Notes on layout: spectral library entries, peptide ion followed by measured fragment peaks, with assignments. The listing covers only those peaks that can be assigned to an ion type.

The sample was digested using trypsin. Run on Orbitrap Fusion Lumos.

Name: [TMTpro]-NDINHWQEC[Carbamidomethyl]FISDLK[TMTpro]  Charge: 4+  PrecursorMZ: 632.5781
120.080=16.6 F immonium
305.214=14.4 intact tag
449.737=24.3 b5++
451.319=100.0 y1
534.282=14.9 b2
542.778=13.5 b6++
564.404=22.2 y2
606.805=39.8 b7++
662.819=8.5 b8-NH3++
671.327=59.3 b8++
679.427=17.8 y3
751.344=33.3 b9++
761.412=10.3 b4
766.462=29.9 y4
898.470=20.0 b5
Estimated confidence: firm, 99%

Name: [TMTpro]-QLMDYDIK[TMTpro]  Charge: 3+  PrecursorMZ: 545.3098
136.075=31.9 Y immonium
226.164=8.3 y1++
305.214=36.1 intact tag
433.273=41.3 b1
451.320=100.0 y1
564.404=24.2 y2
677.395=13.7 b3
679.433=14.1 y3
792.425=34.2 b4
1070.516=13.3 b6
Estimated confidence: firm, 99%